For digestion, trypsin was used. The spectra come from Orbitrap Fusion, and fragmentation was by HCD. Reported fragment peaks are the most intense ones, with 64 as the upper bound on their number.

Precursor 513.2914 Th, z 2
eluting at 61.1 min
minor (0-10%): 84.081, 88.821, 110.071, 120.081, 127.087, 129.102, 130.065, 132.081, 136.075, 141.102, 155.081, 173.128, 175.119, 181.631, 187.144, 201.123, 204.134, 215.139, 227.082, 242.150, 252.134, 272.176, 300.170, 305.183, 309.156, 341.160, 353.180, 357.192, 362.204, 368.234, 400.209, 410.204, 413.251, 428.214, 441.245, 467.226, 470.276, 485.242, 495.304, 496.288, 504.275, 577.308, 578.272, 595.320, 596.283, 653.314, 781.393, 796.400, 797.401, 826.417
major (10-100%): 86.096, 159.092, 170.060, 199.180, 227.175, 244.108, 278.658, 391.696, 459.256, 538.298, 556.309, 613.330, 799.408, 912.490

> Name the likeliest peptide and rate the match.
- LIWGPPGTGK	0.99

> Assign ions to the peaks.
y2 = 204.13 | y3 = 305.18 | y4 = 362.20 | y5 = 459.26 | y6 = 556.31 | y6^2 = 278.66 | y7 = 613.33 | y8 = 799.41 | y8^2 = 400.21 | y9 = 912.49 | b2 = 227.18 | b3 = 413.25 | b4 = 470.28 | y1-H2O = 129.10 | y5-H2O = 441.25 | y6-H2O = 538.30 | y7-H2O = 595.32 | y8-H2O = 781.39 | y8-NH3^2 = 391.70 | a2 = 199.18 | internal-GP-CO = 127.09 | internal-GP = 155.08 | internal-WG = 244.11 | internal-GPP = 252.13 | internal-IW-CO = 272.18 | internal-IW = 300.17 | internal-GPPG = 309.16 | internal-WGP = 341.16 | internal-PPGT = 353.18 | internal-IWG = 357.19 | internal-PPGTG = 410.20 | immonium K-NH3 = 84.08 | immonium L/I = 86.10 | immonium W = 159.09

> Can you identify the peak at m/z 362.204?
m/z 362.204, ion y4, the last 4 residues (GTGK), charge 1+.

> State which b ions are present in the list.
b2, b3 and b4.